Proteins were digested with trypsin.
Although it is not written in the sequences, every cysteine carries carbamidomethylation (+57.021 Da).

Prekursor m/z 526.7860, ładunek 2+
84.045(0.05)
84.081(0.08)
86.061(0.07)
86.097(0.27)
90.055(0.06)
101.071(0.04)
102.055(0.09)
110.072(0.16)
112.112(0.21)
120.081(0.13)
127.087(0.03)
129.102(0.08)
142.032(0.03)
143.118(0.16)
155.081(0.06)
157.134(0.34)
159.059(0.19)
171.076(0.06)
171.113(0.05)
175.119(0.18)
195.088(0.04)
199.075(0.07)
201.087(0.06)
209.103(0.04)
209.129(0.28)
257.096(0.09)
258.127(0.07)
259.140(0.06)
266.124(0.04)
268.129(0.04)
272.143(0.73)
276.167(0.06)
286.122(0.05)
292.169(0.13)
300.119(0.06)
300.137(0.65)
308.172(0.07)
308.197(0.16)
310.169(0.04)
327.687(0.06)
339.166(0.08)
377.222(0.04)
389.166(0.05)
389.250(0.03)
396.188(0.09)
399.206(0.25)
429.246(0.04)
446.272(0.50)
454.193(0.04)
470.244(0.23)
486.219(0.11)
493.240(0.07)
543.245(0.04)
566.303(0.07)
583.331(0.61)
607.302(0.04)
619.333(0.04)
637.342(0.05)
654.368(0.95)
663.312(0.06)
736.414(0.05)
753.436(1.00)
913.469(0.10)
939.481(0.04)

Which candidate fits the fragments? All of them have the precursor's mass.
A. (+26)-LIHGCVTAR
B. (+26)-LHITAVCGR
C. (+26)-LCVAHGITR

(+26)-LCVAHGITR (C).

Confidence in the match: fairly high
Fragment matches:
immonium L/I: 86.10
immonium H: 110.07
a1: 112.11
VA-CO internal: 143.12
VA internal: 171.11
y1: 175.12
HG internal: 195.09
AH internal: 209.10
y2-NH3: 259.14
AHG internal: 266.12
a2: 272.14
y2: 276.17
y5++: 292.17
b2: 300.14
VAH internal: 308.17
y6++: 327.69
y7++: 377.22
y3: 389.25
b3: 399.21
y4-NH3: 429.25
y4: 446.27
b4: 470.24
y5-NH3: 566.30
y5: 583.33
b5: 607.30
y6-NH3: 637.34
y6: 654.37
y7-NH3: 736.41
y7: 753.44
y8: 913.47